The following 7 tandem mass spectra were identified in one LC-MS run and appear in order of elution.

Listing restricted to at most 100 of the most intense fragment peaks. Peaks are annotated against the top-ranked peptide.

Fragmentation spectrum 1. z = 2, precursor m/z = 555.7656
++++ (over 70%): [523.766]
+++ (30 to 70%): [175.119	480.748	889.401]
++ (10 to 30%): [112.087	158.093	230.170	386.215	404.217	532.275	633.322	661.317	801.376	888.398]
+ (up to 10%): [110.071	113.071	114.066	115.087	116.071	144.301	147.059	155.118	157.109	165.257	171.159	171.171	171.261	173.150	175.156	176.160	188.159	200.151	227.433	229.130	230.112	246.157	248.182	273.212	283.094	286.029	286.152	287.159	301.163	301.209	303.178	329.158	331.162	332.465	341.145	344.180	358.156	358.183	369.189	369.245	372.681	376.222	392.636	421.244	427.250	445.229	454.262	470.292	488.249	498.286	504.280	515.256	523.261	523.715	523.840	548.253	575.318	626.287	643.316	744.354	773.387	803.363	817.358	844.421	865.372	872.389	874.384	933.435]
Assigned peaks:
m/z 112.087: Imm-R-NH3
m/z 157.109: y1-H2O
m/z 158.093: y1-NH3
m/z 175.119: y1
m/z 229.130: y2-NH3
m/z 230.170: tag ion
m/z 246.157: y2
m/z 286.152: y3-NH3
m/z 303.178: y3
m/z 376.222: a1
m/z 386.215: y4-CH4SO
m/z 404.217: b1
m/z 504.280: a2
m/z 515.256: y5-CH4SO
m/z 523.766: parent-CH4SO^2
m/z 532.275: b2
m/z 633.322: a3
m/z 643.316: y6-CH4SO
m/z 661.317: b3
m/z 744.354: b4-CH4SO
m/z 801.376: b5-CH4SO
m/z 865.372: b5
Peptide: [+229.1629]-C[+71.0371]QEM[+15.9949]GAR
Reliability: 0.90
Protein's organism: Homo sapiens

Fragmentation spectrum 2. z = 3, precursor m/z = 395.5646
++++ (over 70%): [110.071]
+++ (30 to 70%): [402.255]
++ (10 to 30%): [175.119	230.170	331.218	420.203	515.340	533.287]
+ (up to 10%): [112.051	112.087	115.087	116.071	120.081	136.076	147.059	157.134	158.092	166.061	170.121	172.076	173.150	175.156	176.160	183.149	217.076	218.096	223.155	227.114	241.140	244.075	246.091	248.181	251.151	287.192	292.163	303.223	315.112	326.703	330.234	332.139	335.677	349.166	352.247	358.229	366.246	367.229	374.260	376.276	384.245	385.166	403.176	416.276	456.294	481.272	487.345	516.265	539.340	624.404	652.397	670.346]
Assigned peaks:
m/z 110.071: Imm-H
m/z 112.087: Imm-R-NH3
m/z 158.092: y1-NH3
m/z 175.119: y1
m/z 218.096: AC[+71.0371]-CO internal
m/z 223.155: LH-CO internal
m/z 230.170: tag ion
m/z 246.091: AC[+71.0371] internal
m/z 251.151: LH internal
m/z 303.223: a1
m/z 326.703: b4^2
m/z 331.218: b1
m/z 332.139: y2-NH3
m/z 335.677: y5^2
m/z 349.166: y2
m/z 374.260: a2
m/z 384.245: b2-H2O
m/z 402.255: b2
m/z 403.176: y3-NH3
m/z 420.203: y3
m/z 487.345: a3
m/z 515.340: b3
m/z 516.265: y4-NH3
m/z 533.287: y4
m/z 624.404: a4
m/z 652.397: b4
m/z 670.346: y5
Peptide: [+229.1629]-TALHLAC[+71.0371]R
Reliability: 0.90

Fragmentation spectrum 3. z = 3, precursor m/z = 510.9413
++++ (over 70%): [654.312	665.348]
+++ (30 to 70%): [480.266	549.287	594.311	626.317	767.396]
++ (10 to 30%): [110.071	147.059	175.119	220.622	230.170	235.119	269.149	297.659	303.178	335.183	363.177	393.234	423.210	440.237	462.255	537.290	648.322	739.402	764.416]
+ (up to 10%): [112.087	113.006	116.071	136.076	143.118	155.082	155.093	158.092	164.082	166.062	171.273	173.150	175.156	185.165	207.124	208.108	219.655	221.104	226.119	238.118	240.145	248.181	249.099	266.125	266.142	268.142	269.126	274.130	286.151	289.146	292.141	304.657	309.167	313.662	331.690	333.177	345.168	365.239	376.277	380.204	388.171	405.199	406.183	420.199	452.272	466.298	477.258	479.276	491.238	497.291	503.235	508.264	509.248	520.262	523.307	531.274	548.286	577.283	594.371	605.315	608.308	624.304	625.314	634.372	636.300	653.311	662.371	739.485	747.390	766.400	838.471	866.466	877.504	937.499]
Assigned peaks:
m/z 110.071: Imm-H
m/z 112.087: Imm-R-NH3
m/z 136.076: Imm-Y
m/z 155.082: GP internal
m/z 158.092: y1-NH3
m/z 175.119: y1
m/z 207.124: PH-CO internal
m/z 220.622: y3^2
m/z 226.119: AGP internal
m/z 230.170: tag ion
m/z 235.119: PH internal
m/z 266.125: HQ internal
m/z 269.149: y4^2
m/z 286.151: y2-NH3
m/z 289.146: y5-NH3^2
m/z 292.141: GPH internal
m/z 297.659: y5^2
m/z 303.178: y2
m/z 333.177: y6^2
m/z 363.177: PHQ internal
m/z 365.239: a1
m/z 393.234: b1
m/z 420.199: GPHQ internal
m/z 423.210: y3-NH3
m/z 440.237: y3
m/z 452.272: a2
m/z 462.255: b2-H2O
m/z 480.266: b2
m/z 520.262: y4-NH3
m/z 537.290: y4
m/z 577.283: y5-NH3
m/z 594.311: y5
m/z 626.317: a3
m/z 636.300: b3-H2O
m/z 648.322: y6-NH3
m/z 654.312: b3
m/z 665.348: y6
m/z 739.402: a4
m/z 747.390: y7-NH3
m/z 764.416: y7
m/z 767.396: b4
m/z 838.471: a5
m/z 866.466: b5
m/z 877.504: y8
m/z 937.499: b6
Peptide: [+229.1629]-YSC[+71.0371]LVAGPHQR
Reliability: 0.90
Protein's organism: Homo sapiens

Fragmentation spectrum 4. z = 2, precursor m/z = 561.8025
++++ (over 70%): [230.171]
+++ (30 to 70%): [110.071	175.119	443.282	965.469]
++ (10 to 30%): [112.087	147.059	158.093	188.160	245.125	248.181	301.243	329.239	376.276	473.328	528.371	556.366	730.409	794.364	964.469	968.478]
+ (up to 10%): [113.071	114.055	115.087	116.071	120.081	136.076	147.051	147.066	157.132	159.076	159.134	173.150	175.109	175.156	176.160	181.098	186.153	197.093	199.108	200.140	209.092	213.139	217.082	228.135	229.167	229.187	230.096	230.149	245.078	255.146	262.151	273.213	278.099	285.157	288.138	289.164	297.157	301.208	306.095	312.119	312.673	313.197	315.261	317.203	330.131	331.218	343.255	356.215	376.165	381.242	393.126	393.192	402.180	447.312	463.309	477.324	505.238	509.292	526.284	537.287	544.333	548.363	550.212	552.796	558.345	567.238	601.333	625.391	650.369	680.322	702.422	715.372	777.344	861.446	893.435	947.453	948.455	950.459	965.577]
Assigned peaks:
m/z 112.087: Imm-R-NH3
m/z 158.093: y1-NH3
m/z 175.119: y1
m/z 230.171: tag ion
m/z 245.125: y2-NH3
m/z 262.151: y2
m/z 301.243: a1
m/z 329.239: b1
m/z 376.165: y3-NH3
m/z 393.126: C[+71.0371]MS internal
m/z 393.192: y3
m/z 402.180: NIC[+71.0371] internal
m/z 443.282: b2
m/z 528.371: a3
m/z 550.212: y4-NH3
m/z 552.796: parent-H2O^2
m/z 556.366: b3
m/z 567.238: y4
m/z 680.322: y5
m/z 702.422: a4
m/z 730.409: b4
m/z 777.344: y6-NH3
m/z 794.364: y6
m/z 861.446: b5
Peptide: [+229.1629]-VNIC[+71.0371]MSR
Reliability: 0.90
Protein's organism: Homo sapiens

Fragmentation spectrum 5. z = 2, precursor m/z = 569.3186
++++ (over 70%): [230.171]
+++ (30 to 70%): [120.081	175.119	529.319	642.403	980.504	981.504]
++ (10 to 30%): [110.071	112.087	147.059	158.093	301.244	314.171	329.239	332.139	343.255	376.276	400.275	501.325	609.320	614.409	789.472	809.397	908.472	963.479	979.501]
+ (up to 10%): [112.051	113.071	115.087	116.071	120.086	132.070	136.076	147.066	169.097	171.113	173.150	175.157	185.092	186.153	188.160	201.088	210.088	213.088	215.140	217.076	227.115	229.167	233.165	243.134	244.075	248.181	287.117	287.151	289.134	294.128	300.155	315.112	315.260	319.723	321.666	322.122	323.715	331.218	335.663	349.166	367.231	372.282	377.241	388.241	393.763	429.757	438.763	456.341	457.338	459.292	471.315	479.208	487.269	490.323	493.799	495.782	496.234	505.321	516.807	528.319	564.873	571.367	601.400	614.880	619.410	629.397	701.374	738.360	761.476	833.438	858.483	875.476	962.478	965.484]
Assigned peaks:
m/z 112.087: Imm-R-NH3
m/z 120.081: Imm-F
m/z 158.093: y1-NH3
m/z 175.119: y1
m/z 201.088: AE internal
m/z 215.140: EL-CO internal
m/z 230.171: tag ion
m/z 243.134: EL internal
m/z 294.128: FC[+71.0371]-CO internal
m/z 301.244: a1
m/z 314.171: AEL internal
m/z 322.122: FC[+71.0371] internal
m/z 329.239: b1
m/z 332.139: y2-NH3
m/z 349.166: y2
m/z 372.282: a2
m/z 400.275: b2
m/z 479.208: y3-NH3
m/z 496.234: y3
m/z 501.325: a3
m/z 529.319: b3
m/z 609.320: y4
m/z 614.409: a4
m/z 642.403: b4
m/z 738.360: y5
m/z 761.476: a5
m/z 789.472: b5
m/z 809.397: y6
Peptide: [+229.1629]-VAELFC[+71.0371]R
Reliability: 0.90
Protein's organism: Homo sapiens

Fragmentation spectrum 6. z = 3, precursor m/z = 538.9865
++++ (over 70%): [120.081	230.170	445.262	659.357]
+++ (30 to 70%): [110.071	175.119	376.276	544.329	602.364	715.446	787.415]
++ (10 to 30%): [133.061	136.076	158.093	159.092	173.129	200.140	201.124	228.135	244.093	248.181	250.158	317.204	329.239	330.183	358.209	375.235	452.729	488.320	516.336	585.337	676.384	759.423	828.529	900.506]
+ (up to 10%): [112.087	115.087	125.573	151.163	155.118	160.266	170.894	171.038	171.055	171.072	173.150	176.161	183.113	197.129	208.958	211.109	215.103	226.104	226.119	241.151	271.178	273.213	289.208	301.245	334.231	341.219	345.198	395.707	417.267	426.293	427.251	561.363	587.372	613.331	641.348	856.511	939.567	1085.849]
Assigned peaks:
m/z 112.087: Imm-R-NH3
m/z 158.093: y1-NH3
m/z 173.129: IS-CO internal
m/z 175.119: y1
m/z 183.113: IS-H2O internal
m/z 200.140: QV-CO internal
m/z 201.124: IS internal
m/z 215.103: VD internal
m/z 228.135: QV internal
m/z 230.170: tag ion
m/z 244.093: DQ internal
m/z 271.178: y2-NH3
m/z 289.208: a1
m/z 317.204: b1
m/z 341.219: LLN internal
m/z 358.209: y3-NH3
m/z 375.235: y3
m/z 417.267: a2
m/z 427.251: b2-H2O
m/z 445.262: b2
m/z 488.320: y4
m/z 516.336: a3
m/z 544.329: b3
m/z 585.337: y5-NH3
m/z 602.364: y5
m/z 641.348: b4-H2O
m/z 659.357: b4
m/z 715.446: y6
m/z 759.423: a5
m/z 787.415: b5
m/z 828.529: y7
m/z 900.506: b6
m/z 939.567: y8-NH3
Peptide: [TMT6plex]-SQVDQLLNISLR
Reliability: 0.99
Elemental formula: C67[13C]4H124N19[15N]O22; Protein's organism: Homo sapiens

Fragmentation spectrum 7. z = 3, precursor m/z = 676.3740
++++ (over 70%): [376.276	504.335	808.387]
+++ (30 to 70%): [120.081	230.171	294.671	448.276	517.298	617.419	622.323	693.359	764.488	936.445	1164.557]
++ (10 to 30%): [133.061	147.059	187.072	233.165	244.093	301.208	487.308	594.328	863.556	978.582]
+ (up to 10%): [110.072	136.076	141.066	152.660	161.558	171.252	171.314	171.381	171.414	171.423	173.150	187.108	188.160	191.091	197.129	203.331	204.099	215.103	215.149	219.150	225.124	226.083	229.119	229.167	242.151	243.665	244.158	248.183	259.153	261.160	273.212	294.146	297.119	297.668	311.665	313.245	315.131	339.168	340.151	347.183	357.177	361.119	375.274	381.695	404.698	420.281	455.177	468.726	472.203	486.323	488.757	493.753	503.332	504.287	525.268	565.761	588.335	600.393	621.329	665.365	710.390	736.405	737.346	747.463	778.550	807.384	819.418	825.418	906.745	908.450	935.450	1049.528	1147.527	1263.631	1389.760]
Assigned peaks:
m/z 120.081: Imm-F
m/z 187.072: AD internal
m/z 187.108: DV-CO internal
m/z 215.103: DV internal
m/z 229.119: LD internal
m/z 230.171: tag ion
m/z 233.165: FL-CO internal
m/z 242.151: QL internal
m/z 244.093: DQ internal
m/z 244.158: y2-NH3^2
m/z 261.160: FL internal
m/z 273.212: a1
m/z 301.208: b1
m/z 315.131: ADQ internal
m/z 357.177: DQL internal
m/z 361.119: C[+71.0371]AD internal
m/z 376.276: y1
m/z 420.281: a2
m/z 448.276: b2
m/z 472.203: DQLD internal
m/z 486.323: y2-H2O
m/z 487.308: y2-NH3
m/z 504.335: y2
m/z 594.328: a3
m/z 600.393: y3-NH3
m/z 617.419: y3
m/z 622.323: b3
m/z 665.365: a4
m/z 693.359: b4
m/z 747.463: y4-NH3
m/z 764.488: y4
m/z 808.387: b5
m/z 863.556: y5
m/z 908.450: a6
m/z 936.445: b6
m/z 978.582: y6
m/z 1049.528: b7
m/z 1147.527: b8-NH3
m/z 1164.557: b8
m/z 1263.631: b9
Peptide: [+229.1629]-AFC[+71.0371]ADQLDVFLQK[+229.1629]
Reliability: 0.90
Protein's organism: Homo sapiens

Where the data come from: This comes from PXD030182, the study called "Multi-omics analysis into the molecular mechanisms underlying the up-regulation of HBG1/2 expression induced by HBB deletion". Sample source (organism): Homo sapiens. FASP trypsin digestion, 6-plex TMT labelling, HPLC peptide fractionation, TiO2 phosphopeptide enrichment; nano-LC (EASY-nLC 1000) C18 gradient with formic acid/acetonitrile, Orbitrap Exploris 480, DDA top-15 HCD. Experimental condition: strain: HUDEP2; material: cells; mixed conditions: wild type and HBB knockout. Digested with trypsin. The data were collected using HCD fragmentation.